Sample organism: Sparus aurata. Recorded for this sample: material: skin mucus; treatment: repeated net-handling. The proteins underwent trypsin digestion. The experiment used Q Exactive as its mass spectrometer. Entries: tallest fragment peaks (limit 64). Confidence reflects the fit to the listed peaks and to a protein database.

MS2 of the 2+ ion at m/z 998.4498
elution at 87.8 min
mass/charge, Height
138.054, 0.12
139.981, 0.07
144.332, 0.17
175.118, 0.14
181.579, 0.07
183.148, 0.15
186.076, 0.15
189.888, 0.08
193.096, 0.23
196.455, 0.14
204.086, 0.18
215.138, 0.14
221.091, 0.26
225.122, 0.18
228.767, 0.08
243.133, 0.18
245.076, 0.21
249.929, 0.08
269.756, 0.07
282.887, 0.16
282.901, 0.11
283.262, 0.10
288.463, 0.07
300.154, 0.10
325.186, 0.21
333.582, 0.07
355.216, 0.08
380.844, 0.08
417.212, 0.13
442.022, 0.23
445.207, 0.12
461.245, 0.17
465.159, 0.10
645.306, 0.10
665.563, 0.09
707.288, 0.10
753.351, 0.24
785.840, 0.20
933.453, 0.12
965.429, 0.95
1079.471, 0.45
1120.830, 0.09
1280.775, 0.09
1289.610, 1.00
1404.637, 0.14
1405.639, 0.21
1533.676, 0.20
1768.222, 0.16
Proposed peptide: EIGYEDPINPDYEATNR
ID confidence: 99%
Molecular formula: C86H126N22O33 | Calculated mass: 1994.8858 Da | Share of listed intensity explained: 63% | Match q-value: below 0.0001 | Species: Sparus aurata | Neutral mass: 1994.885 Da | Residues whose order the peaks leave open: E1-I2, P7-I8, P10-D11, Y12-E13, A14-N16
Peaks accounted for: y1 175.118, int GY-CO 193.096, a2 215.138, int GY 221.091, b2-H2O 225.122, b2 243.133, int ED 245.076, b3 300.154, int PIN 325.186, b4-H2O 445.207, y4 461.245, int GYED 465.159, y11++ 645.306, b6 707.288, y6 753.351, y8 965.429, y9 1079.471, y11 1289.610, y12 1404.637, y12 isotope 1405.639, y13 1533.676